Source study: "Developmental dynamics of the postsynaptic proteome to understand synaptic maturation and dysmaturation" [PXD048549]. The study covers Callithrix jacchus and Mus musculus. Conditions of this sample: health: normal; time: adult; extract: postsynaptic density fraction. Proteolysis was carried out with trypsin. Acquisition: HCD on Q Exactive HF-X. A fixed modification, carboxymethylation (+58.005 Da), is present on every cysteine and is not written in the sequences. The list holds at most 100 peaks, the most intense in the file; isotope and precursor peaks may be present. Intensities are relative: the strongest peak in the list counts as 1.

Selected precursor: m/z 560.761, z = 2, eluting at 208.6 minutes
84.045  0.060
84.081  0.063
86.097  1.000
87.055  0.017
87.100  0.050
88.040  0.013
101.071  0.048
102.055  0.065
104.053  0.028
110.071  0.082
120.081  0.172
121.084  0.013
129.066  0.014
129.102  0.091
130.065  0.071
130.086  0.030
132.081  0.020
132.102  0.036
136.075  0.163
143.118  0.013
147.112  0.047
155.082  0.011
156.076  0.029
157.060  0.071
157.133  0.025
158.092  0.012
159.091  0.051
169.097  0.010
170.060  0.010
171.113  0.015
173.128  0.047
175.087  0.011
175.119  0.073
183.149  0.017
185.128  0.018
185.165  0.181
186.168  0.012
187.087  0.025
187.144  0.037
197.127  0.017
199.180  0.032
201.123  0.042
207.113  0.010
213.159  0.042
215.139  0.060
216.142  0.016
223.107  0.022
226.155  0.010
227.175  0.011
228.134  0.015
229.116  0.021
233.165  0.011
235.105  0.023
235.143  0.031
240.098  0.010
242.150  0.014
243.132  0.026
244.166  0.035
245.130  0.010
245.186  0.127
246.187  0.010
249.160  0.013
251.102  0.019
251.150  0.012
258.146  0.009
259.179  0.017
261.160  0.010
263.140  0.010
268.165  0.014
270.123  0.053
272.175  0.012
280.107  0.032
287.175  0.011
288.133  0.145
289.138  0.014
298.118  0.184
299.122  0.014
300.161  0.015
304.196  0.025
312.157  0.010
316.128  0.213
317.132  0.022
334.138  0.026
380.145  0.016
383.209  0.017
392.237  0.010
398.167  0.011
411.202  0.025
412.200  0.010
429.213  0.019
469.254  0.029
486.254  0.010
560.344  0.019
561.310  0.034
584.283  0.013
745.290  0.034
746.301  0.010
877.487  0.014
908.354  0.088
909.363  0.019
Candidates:
1. VIYCDFFR (confident, 98%)
Chemical formula: C53H73N11O14S
Theoretical neutral mass: 1119.5059 Da
Cleavages seen: 5 of 7
Protein match: rRNA adenine N(6)-methyltransferase (TFB2M, F6WYW7)
Protein positions: 147-154
Order taken from the database: V1-I2
What each peak is:
Imm-L/I	86.097
a2	185.165
Imm-F	120.081
Imm-Y	136.075
y6	908.354
y1	175.119
Imm-L/I M+1	87.100
b2	213.159
y5	745.290
y3	469.254
y6 M+1	909.363
Imm-F M+1	121.084
Imm-D	88.040
y4	584.283
y1-NH3	158.092
a2 M+1	186.168